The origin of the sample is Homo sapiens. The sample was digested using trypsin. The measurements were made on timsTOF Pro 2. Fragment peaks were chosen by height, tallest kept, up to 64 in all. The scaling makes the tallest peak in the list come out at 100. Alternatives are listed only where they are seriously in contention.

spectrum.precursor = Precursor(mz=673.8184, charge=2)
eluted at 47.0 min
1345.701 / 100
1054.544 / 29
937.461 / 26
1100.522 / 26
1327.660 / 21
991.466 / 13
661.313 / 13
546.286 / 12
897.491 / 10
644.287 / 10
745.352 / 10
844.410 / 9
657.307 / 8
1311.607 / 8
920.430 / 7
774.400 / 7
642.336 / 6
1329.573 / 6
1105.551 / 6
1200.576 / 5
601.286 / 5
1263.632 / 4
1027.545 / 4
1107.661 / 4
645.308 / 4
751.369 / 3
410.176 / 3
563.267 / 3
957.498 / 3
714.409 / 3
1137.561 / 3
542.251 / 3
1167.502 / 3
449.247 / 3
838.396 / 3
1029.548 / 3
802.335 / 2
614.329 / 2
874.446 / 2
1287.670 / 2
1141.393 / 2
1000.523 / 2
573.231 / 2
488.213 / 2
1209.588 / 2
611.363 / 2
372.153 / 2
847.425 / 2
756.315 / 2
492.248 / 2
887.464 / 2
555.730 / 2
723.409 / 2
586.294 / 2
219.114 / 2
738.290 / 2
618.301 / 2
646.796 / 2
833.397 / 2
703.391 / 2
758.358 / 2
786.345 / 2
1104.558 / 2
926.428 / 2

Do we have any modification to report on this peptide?
Yes. What should be reported: oxidation on M1.

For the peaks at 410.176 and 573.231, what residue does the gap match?
For a gap of 163.055, the match is tyrosine (Y), with residue mass 163.063.

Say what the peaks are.
y5+ at 546.286, y6+ at 661.313, y7+ at 774.400, y8+ at 937.461, y9+ at 1100.522, b3+ at 410.176, b4+ at 573.231, y6-NH3+ at 644.287, y8-NH3+ at 920.430, y9-NH3++ at 542.251, a2+ at 219.114

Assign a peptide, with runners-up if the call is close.
M[Oxidation]VYYLDPSSQK
Certainty: firm, 99%

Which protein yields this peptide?
N-alpha-acetyltransferase 15, NatA auxiliary subunit (NAA15, Q9BXJ9), residues 771 to 781.

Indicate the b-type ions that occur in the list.
b3 and b4.

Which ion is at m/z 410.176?
m/z 410.176 = b3+; the first 3 residues (MVY), charge 1+.

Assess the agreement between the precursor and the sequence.
The calculated m/z equals 673.8185; accordingly, the error equals -0.1 ppm.